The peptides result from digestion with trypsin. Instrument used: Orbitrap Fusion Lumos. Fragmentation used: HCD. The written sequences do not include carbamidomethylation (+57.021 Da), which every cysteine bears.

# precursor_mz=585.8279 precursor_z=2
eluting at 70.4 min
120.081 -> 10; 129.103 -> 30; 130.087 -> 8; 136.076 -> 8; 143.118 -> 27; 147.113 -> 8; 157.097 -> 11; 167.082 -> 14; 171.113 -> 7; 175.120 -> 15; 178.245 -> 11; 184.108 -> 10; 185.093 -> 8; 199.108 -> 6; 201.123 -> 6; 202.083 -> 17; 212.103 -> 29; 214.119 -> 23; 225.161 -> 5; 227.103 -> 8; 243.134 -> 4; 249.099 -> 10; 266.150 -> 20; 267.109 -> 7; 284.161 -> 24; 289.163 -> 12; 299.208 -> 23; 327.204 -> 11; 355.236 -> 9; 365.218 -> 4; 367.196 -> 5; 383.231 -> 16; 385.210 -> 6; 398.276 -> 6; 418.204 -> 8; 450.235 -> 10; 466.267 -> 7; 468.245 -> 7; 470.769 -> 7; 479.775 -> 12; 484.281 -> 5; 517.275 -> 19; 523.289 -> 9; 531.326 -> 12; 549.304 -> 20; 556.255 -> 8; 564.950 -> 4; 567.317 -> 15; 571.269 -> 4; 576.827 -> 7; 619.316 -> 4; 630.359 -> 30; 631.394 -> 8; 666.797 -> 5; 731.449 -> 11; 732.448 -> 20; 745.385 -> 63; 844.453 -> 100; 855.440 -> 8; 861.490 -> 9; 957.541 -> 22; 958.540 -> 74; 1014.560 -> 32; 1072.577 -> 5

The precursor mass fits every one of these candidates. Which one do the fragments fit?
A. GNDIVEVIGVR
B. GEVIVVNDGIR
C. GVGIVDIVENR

C: GVGIVDIVENR. The b and y ion matches total 1 for A, 1 for B and 12 for C.

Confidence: firm, 99%
Fragment annotation: 844.453 is y7, 745.385 is y6, 1014.560 is y9, 129.103 is a2, 630.359 is y5, 143.118 is internal GI-28, 214.119 is b3, 299.208 is a4, 957.541 is y8, 517.275 is y4, 175.120 is y1, 289.163 is y2, 157.097 is b2, 327.204 is b4, 523.289 is b6-18, 418.204 is y3, 171.113 is internal GI, 576.827 is precursor-18^2, 385.210 is internal GIVD